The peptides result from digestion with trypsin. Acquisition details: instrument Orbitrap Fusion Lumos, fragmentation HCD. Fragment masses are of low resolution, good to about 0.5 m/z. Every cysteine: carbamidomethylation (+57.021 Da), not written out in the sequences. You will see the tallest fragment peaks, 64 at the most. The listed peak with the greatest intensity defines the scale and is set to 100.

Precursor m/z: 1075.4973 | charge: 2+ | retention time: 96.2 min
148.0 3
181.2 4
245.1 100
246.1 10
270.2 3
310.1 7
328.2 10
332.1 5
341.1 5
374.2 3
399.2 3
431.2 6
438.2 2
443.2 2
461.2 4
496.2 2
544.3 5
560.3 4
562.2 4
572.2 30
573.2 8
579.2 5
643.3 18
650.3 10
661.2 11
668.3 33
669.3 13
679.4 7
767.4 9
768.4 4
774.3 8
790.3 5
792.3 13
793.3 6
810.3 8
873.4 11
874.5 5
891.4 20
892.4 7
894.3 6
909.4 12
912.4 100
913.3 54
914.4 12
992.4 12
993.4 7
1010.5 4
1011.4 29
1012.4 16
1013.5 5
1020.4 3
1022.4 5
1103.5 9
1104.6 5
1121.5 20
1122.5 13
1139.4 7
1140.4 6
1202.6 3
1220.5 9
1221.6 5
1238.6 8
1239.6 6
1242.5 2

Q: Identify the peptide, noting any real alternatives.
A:
1. TFTVTEMVTEVPGDAPTEPE | 0.99

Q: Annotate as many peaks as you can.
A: y1 = 148.0, y2 = 245.1, b3-H2O = 332.1, y3 = 374.2, b4-H2O = 431.2, y5 = 572.2, y5 iso1 = 573.2, y6 = 643.3, b6-H2O = 661.2, b6 = 679.4, b7-H2O = 792.3, b7 = 810.3, b8-H2O = 891.4, y9-H2O = 894.3, b8 = 909.4, y9 = 912.4, y9 iso1 = 913.3, b9-H2O = 992.4, b9 = 1010.5, y10 = 1011.4, y10 iso1 = 1012.4, b10-H2O = 1121.5, b10-H2O iso1 = 1122.5, b10 = 1139.4, b11-H2O = 1220.5, b11 = 1238.6, b11 iso1 = 1239.6

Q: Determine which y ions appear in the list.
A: y1, y2, y3, y5, y6, y9 and y10.

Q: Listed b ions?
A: b6, b7, b8, b9, b10 and b11.

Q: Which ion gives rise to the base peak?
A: The ion at m/z 245.1 is y2, corresponding to the last 2 residues (PE), charge 1+.